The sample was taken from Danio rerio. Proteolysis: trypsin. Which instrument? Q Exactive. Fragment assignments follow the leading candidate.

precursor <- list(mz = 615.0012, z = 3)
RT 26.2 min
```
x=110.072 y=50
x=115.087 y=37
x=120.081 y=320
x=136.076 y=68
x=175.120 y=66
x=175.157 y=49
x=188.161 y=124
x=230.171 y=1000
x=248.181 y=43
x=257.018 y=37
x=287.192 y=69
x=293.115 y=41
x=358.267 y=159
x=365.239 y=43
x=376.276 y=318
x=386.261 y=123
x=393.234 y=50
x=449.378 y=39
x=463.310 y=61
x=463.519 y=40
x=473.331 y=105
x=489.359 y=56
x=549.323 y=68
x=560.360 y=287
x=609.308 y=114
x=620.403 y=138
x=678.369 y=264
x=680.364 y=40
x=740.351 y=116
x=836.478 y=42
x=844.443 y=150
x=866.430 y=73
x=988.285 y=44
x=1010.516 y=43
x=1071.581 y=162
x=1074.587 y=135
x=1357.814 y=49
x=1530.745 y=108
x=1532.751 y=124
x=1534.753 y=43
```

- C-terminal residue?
  Lysine [K].

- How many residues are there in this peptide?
  Residue count: 12.

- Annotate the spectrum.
  376.276 = y1+ | 463.310 = y2+ | 560.360 = y3+ | 287.192 = b1+ | 386.261 = b2+ | 549.323 = b3+ | 678.369 = b4+ | 866.430 = b6+ | 358.267 = a2+ | 120.081 = F immonium | 136.076 = Y immonium | 230.171 = cleaved tag

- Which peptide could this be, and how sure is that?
  [+229.1629]-GVYEMGFNRPSK[+229.1629]
Match confidence: very strong
Runners-up: none in contention

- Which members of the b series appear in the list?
  b1, b2, b3, b4 and b6.